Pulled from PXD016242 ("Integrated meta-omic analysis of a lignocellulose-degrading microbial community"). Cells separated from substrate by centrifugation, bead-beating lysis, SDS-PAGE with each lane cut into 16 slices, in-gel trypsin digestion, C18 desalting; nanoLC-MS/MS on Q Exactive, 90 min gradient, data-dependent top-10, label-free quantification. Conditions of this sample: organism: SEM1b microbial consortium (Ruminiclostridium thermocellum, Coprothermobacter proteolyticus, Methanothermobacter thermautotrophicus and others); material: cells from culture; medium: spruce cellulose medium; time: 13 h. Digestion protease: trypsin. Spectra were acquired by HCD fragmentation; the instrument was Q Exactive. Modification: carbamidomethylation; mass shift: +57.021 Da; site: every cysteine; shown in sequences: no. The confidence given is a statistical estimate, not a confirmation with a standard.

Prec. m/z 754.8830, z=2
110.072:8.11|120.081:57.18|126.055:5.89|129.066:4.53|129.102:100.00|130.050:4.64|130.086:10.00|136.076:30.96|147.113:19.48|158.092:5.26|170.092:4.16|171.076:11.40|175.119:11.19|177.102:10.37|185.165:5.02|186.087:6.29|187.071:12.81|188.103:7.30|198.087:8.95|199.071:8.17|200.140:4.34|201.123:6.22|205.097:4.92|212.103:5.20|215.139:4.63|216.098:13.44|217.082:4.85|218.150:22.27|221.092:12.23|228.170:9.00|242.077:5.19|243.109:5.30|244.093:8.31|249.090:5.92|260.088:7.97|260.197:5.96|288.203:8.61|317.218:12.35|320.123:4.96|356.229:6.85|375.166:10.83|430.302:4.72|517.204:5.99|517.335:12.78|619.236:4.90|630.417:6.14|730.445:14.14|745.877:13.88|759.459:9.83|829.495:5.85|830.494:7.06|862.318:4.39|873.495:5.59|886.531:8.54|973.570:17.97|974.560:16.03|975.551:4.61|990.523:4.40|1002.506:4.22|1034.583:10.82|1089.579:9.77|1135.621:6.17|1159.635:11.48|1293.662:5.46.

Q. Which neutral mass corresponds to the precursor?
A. The neutral mass is 1507.751 Da, from (m/z − 1.00728) × 2.

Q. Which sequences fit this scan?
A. YGEGESGVTIVELR
P(correct): 99%

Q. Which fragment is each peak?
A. immonium Y at 136.076, y1-NH3 at 158.092, y1 at 175.119, b2 at 221.092, y2 at 288.203, y6 at 730.445, prec-H2O++ at 745.877, y8 at 886.531, y9 at 973.570, y11 at 1159.635

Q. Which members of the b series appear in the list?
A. b2.

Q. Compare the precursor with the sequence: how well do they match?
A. By calculation the m/z is 754.8832, which means an error of -0.3 ppm.

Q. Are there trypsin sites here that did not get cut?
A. None.